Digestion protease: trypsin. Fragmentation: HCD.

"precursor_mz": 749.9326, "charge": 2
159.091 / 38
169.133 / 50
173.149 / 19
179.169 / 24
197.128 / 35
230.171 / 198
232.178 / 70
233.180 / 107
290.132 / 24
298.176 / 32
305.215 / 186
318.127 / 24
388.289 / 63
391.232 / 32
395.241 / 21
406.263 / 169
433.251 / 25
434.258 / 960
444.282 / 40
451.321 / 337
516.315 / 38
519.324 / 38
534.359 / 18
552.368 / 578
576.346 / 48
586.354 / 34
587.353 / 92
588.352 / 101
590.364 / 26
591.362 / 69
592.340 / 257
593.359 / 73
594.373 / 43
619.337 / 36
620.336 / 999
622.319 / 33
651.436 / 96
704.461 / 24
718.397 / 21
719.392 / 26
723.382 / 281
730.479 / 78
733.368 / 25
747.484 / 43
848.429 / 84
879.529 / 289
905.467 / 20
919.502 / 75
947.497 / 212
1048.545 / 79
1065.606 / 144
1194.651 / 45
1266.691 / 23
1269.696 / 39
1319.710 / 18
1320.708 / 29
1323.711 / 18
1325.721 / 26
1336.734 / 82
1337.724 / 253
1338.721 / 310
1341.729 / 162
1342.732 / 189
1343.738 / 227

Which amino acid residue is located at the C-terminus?
Residue: lysine (K).

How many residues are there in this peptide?
It contains 7 residues.

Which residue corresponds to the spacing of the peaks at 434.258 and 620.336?
Subtraction gives 186.078, which matches the residue mass of tryptophan (W) (186.079).

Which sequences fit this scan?
[TMTpro]-EWMPVTK[TMTpro] 95%

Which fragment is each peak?
451.321 -> y1, 552.368 -> y2, 651.436 -> y3, 879.529 -> y5, 1065.606 -> y6, 434.258 -> b1, 620.336 -> b2, 848.429 -> b4, 947.497 -> b5, 1048.545 -> b6, 534.359 -> y2-18, 730.479 -> y4-18, 733.368 -> b3-18, 406.263 -> a1, 592.340 -> a2, 723.382 -> a3, 919.502 -> a5, 169.133 -> int. PV-28, 197.128 -> int. PV, 290.132 -> int. WM-28, 298.176 -> int. PVT, 318.127 -> int. WM, 159.091 -> immonium W, 305.215 -> tag ion